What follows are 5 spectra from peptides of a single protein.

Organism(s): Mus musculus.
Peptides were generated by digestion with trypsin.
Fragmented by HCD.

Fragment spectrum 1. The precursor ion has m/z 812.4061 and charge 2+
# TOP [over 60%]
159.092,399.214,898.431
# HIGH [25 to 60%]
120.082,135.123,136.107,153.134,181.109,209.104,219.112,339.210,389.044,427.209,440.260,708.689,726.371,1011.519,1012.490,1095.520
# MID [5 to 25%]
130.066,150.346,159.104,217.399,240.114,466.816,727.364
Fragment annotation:
120.082 imm(F)
135.123 y1-H2O
136.107 y1-NH3
153.134 y1
159.092 imm(W)
181.109 AH-CO internal
209.104 AH internal
219.112 b2
339.210 y2
399.214 a4
427.209 b4
440.260 y3
726.371 b6
1011.519 y9
Top candidate: FAAHWLGDNTATWK[Label:13C(6)]
Probability: 0.99

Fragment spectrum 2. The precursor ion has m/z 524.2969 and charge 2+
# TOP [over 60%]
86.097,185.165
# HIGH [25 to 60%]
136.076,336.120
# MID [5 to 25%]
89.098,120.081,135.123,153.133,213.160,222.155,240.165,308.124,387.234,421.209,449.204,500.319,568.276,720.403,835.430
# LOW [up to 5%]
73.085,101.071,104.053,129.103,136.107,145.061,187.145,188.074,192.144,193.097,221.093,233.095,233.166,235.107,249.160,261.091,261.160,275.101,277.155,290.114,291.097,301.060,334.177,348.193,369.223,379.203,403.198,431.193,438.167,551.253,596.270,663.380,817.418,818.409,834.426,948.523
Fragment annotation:
86.097 imm(L/I)
120.081 imm(F)
135.123 y1-H2O
136.076 imm(Y)
136.107 y1-NH3
153.133 y1
185.165 a2
193.097 GY-CO internal
213.160 b2
221.093 GY internal
222.155 y2-H2O
233.166 LF-CO internal
235.107 FS internal
240.165 y2
249.160 YL-CO internal
261.160 LF internal
277.155 YL internal
334.177 GYL internal
336.120 DGY internal
348.193 LFS internal
369.223 y3-H2O
387.234 y3
449.204 LDGY internal
500.319 y4
663.380 y5
720.403 y6
817.418 y7-H2O
818.409 y7-NH3
835.430 y7
948.523 y8
Top candidate: VLDGYLFSK[Label:13C(6)]
Probability: 0.99

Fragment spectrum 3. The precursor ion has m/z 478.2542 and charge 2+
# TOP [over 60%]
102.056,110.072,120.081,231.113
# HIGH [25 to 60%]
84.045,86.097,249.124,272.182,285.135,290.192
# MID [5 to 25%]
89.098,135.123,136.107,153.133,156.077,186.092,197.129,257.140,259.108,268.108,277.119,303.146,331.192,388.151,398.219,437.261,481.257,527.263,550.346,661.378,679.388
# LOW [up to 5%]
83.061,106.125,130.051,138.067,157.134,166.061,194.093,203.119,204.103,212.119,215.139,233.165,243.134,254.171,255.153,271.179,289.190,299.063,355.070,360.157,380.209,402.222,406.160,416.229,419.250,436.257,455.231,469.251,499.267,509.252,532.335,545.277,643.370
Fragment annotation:
84.045 imm(E-H2O)
86.097 imm(L/I)
102.056 a1
110.072 imm(H)
120.081 imm(F)
135.123 y1-H2O
136.107 y1-NH3
153.133 y1
215.139 EL-CO internal
243.134 EL internal
249.124 a2
257.140 FH-CO internal
259.108 b2-H2O
272.182 y2-H2O
277.119 b2
285.135 FH internal
290.192 y2
331.192 y5-H2O 2+
388.151 b3-H2O
398.219 LFH internal
406.160 b3
419.250 y3-H2O
437.261 y3
469.251 precursor-H2O 2+
527.263 ELFH internal
532.335 y4-H2O
550.346 y4
661.378 y5-H2O
679.388 y5
Top candidate: EFELFHK[Label:13C(6)]
Probability: 0.99

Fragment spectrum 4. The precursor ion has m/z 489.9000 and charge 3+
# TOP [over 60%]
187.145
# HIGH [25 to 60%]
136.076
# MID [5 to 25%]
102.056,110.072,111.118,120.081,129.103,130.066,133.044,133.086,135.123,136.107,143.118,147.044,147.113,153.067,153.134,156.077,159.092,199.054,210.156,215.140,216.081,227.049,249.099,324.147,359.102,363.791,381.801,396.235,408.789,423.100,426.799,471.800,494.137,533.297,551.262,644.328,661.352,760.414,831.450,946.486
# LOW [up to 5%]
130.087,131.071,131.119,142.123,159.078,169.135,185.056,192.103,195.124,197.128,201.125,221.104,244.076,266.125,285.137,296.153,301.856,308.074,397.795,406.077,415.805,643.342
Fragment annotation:
110.072 imm(H)
133.044 imm(C(cam))
135.123 y1-H2O
136.107 y1-NH3
153.134 y1
159.092 imm(W)
187.145 a2
197.128 b2-H2O
210.156 y2
215.140 b2
266.125 QH internal
296.153 HW-CO internal
308.074 C[Carbamidomethyl]M[Oxidation] internal
324.147 HW internal
396.235 y3
423.100 C[Carbamidomethyl]M[Oxidation]D internal
494.137 C[Carbamidomethyl]M[Oxidation]DA internal
533.297 y4
644.328 y5-NH3
661.352 y5
760.414 y6
831.450 y7
946.486 y8
Top candidate: TLC[Carbamidomethyl]M[Oxidation]DAVQHWGK[Label:13C(6)]
Probability: 0.99

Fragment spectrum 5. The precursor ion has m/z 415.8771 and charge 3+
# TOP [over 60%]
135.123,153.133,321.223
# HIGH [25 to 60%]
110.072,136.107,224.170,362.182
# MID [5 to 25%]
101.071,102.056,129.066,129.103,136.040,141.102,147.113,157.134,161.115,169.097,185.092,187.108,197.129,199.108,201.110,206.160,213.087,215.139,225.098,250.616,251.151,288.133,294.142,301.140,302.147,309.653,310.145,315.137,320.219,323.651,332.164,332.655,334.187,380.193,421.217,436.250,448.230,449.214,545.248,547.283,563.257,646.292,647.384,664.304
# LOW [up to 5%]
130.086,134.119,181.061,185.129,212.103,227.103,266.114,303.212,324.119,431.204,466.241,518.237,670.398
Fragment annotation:
101.071 imm(Q)
102.056 a1
110.072 imm(H)
135.123 y1-H2O
136.107 y1-NH3
141.102 PA-CO internal
153.133 y1
161.115 y3 2+
169.097 PA internal
185.092 DP-CO internal
206.160 y2-H2O
213.087 DP internal
215.139 a2
224.170 y2
225.098 HS internal
251.151 LH internal
303.212 y3-H2O
321.223 y3
332.655 b6-H2O 2+
362.182 b3-H2O
380.193 b3
436.250 y4
449.214 b4-H2O
547.283 y5-NH3
563.257 b5-H2O
664.304 b6-H2O
Top candidate: ELHSNTQDPAK[Label:13C(6)]
Probability: 0.99

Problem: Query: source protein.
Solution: Sucrase-isomaltase, intestinal (Mgam, A0A571BF69).